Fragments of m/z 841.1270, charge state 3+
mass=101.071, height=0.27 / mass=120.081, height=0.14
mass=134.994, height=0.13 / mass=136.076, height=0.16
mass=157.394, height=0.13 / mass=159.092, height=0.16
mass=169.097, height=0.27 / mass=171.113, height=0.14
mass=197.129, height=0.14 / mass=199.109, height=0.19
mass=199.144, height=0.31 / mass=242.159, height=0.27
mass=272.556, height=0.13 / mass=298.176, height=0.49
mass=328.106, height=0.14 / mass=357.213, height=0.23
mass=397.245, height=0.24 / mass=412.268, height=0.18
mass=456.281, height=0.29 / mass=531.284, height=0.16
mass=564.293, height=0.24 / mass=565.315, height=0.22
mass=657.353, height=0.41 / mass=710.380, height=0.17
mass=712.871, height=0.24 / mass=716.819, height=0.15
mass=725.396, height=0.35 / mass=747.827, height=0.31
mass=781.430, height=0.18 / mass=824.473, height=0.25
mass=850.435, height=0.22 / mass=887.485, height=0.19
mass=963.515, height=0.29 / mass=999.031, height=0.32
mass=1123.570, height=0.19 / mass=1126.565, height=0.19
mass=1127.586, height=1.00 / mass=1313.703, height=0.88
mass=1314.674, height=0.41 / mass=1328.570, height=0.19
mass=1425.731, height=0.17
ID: TPVVQNAASIVQPSPAHVGQQGLSK[Label:13C(6)15N(2)] - confident, 99%
Mods: a heavy SILAC label on K25 | Chemical formula: C103[13C]6H181N31[15N]2O35 | Calculated monoisotopic mass: 2520.3540 Da | Precursor error: +2.1 ppm | Protein's organism: Homo sapiens | Precursor neutral mass: 2520.359 Da | Order taken from the database: T1-P2, N6-A7, S9-Q12, P13-S14, P15-H17, G19-Q21, G22-L23, S24-K25
Peak labels: 101.07 [imm(Q)] | 169.10 [int. PA] | 171.11 [a2] | 197.13 [int. PV] | 199.11 [b2] | 199.14 [int. VV] | 242.16 [y2] | 298.18 [b3] | 397.25 [b4] | 412.27 [y4] | 565.32 [y11++] | 657.35 [y13++] | 710.38 [b7] | 712.87 [y14-NH3++] | 725.40 [y7] | 781.43 [b8] | 824.47 [y8] | 850.44 [b9-H2O] | 963.52 [b10-H2O] | 999.03 [y20++] | 1313.70 [y13]

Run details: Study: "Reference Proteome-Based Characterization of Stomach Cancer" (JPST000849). The sample comes from Homo sapiens. Sample conditions: strain: MKN-45; material: cells; health: stomach cancer; fraction: fraction 7. Protease for the digest: trypsin. Fragmentation was carried out by HCD, with Q Exactive as the instrument.